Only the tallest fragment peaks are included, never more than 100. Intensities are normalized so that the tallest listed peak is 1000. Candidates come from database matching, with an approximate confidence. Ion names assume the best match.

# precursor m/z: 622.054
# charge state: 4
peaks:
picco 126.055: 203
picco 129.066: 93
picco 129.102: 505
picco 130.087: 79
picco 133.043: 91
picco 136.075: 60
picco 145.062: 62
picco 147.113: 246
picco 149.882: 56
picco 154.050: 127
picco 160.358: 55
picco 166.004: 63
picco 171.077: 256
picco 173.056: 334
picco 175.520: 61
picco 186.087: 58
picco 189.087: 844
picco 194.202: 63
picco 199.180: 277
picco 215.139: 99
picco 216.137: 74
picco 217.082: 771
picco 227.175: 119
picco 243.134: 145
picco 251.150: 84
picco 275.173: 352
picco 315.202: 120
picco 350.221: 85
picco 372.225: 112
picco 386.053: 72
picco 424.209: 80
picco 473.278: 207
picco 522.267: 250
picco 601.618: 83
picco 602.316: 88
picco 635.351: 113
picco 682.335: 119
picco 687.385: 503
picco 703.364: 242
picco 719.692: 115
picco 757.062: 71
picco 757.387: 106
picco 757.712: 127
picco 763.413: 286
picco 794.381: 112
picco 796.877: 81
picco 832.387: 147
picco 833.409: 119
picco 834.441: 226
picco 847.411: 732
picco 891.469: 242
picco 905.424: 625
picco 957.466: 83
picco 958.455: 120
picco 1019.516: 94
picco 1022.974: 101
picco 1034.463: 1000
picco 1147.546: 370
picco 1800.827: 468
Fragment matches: 129.102 (y1-H2O) | 130.087 (y1-NH3) | 147.113 (y1) | 189.087 (a2) | 199.180 (internal-IL-CO) | 215.139 (internal-EI-CO) | 216.137 (internal-SK) | 217.082 (b2) | 227.175 (internal-IL) | 243.134 (internal-EI) | 251.150 (internal-LH) | 315.202 (y3) | 372.225 (y4) | 473.278 (y5) | 602.316 (y6) | 703.364 (y7) | 796.877 (y15(2+)) | 832.387 (y16(2+)) | 905.424 (y9) | 957.466 (y18(2+)) | 1034.463 (y10) | 1147.546 (y11) | 1800.827 (y17)
Putative IDs:
1) SEILELHADDSKIESDTETGPAK (99%)
Modified residues: none
Calculated monoisotopic mass: 2484.1868 Da
Precursor neutral mass: 2484.187 Da
Order not fixed by the main ion series: S1-E2, I3-E5, D9-K12, S15-D16, P21-A22

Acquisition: Species in the dataset: Spodoptera frugiperda and Trichoplusia ni. Sample conditions: strain: High Five; material: cells; extract: tryptic peptides, high pH reversed-phase prefractionated; method: MaxQuant Andromeda peak list, HCD FTMS. The digesting enzyme was trypsin. The peak lists were processed by MaxQuant, which moves fragments of known charge to their 1+ m/z.